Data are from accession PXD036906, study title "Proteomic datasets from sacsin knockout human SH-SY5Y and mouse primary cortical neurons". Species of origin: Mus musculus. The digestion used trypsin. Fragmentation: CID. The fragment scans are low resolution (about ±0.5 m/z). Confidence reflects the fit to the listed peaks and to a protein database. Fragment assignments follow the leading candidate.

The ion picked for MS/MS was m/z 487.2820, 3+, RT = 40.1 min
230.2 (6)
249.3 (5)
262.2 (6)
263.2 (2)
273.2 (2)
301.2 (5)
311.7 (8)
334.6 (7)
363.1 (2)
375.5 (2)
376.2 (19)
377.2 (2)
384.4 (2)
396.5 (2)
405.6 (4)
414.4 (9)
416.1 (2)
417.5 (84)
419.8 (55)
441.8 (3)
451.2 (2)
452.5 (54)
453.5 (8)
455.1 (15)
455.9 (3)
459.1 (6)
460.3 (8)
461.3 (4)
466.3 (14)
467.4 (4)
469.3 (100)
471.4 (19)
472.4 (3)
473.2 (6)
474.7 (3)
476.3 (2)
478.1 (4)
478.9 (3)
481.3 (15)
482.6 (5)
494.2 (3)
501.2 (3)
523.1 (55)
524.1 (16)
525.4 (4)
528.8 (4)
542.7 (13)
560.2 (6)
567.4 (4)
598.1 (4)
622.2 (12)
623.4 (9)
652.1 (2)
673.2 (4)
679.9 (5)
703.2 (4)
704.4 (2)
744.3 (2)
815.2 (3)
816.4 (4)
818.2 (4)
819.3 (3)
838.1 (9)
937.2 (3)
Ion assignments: {"y1 +K(tmt)": 376.2, "y2 +F": 523.1, "y3 +V": 622.2, "b6": 838.1, "b6(2+)": 419.8, "b7 +V": 937.2, "b7(2+)": 469.3, "b8(2+) +F": 542.7, "precursor-H2O(3+)": 481.3, "y1 isotope": 377.2, "y2 isotope": 524.1}
Ranking:
* (tmt)-HGEN(deam)GLVFK(tmt) - 90%
Mods: a TMT 6/10/11-plex tag on the N-terminus, deamidation on N4 and a TMT 6/10/11-plex tag on K9; Calculated mass: 1458.8237 Da; Mass error: +0.3 ppm; Matched intensity: 43%; Protein match: Chitobiosyldiphosphodolichol beta-mannosyltransferase (Alg1, Q921Q3); Measured neutral mass: 1458.824 Da; Order taken from the database: H1-L6